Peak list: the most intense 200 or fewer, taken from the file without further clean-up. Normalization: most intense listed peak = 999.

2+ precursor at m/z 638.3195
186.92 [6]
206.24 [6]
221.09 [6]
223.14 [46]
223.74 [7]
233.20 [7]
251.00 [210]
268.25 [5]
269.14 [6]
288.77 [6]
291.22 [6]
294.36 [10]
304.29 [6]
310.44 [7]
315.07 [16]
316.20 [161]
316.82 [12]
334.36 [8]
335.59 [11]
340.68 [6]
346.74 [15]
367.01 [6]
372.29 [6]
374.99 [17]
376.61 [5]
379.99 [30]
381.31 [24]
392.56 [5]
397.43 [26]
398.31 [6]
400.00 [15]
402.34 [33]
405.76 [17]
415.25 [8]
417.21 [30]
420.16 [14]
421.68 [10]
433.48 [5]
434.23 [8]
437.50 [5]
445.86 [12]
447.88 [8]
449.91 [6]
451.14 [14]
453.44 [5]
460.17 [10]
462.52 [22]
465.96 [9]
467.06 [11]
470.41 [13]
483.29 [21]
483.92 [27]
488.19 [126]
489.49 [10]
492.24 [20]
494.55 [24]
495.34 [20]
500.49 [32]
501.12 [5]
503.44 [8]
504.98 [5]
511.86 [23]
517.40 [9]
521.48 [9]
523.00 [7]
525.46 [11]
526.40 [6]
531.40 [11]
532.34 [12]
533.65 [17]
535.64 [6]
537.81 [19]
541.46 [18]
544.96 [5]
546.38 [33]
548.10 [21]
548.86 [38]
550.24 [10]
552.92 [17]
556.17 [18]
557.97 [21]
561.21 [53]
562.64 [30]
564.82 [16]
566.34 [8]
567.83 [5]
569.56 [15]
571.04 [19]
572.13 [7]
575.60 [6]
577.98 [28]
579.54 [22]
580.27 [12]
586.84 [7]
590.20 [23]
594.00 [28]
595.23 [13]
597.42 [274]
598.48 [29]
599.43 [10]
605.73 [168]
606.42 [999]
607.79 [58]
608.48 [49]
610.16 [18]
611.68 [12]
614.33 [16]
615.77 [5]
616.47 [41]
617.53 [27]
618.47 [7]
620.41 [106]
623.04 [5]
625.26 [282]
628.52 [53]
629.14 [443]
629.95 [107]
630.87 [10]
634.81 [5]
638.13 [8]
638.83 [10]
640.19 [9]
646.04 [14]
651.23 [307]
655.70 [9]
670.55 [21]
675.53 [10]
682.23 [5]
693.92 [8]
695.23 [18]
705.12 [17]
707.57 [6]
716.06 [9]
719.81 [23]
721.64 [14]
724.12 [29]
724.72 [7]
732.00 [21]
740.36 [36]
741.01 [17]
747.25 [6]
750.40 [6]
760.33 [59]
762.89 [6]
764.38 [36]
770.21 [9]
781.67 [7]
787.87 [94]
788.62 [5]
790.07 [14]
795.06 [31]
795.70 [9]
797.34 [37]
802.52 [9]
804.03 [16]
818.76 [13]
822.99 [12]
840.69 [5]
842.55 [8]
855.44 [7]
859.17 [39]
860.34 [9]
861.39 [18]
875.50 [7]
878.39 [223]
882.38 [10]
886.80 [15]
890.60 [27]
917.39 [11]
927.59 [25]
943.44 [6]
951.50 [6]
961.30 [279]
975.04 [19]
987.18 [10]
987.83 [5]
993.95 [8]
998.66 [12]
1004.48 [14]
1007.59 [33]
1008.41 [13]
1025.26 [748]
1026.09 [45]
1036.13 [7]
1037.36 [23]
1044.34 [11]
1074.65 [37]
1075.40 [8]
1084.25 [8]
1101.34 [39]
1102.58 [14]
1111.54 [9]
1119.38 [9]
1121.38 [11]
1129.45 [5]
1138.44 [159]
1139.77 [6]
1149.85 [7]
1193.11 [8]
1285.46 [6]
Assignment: HLM[Oxidation]NIYAQNR
Conf.: 0.99
Mods: oxidation on M3
Calculated monoisotopic mass: 1274.6190 Da
Explained intensity: 38%
Bonds covered: 8 of 9
Protein: Malate dehydrogenase (Oxaloacetate-decarboxylating) (C8U37_1296, A0A2T5I980)
Protein positions: 65-74
Taxon: Trichococcus patagoniensis
Observed mass: 1274.624 Da
Order taken from the database: Q8-N9
Fragment assignments: 223.14 -> a2; 251.00 -> b2; 379.99 -> b3-H2O; 417.21 -> y3; 488.19 -> y4; 625.26 -> b5; 629.14 -> prec-H2O 2+; 651.23 -> y5; 760.33 -> a6; 764.38 -> y6; 859.17 -> b7; 860.34 -> b7 iso1; 878.39 -> y7; 1025.26 -> y8; 1026.09 -> y8 iso1; 1101.34 -> b9; 1138.44 -> y9

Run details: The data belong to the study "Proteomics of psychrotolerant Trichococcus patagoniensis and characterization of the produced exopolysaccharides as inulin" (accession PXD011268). The sample was taken from Trichococcus patagoniensis. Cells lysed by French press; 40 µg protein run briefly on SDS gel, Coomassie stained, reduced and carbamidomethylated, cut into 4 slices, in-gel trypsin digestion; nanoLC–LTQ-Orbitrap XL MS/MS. Recorded for this sample: strain: DSM 18806T; material: cells; treatment: growth at 30 °C; extract: French press lysate, in-gel tryptic digest; fraction: gel slice a. The protease used was trypsin. Acquired with CID fragmentation. The fragment scans are low resolution (about ±0.5 m/z).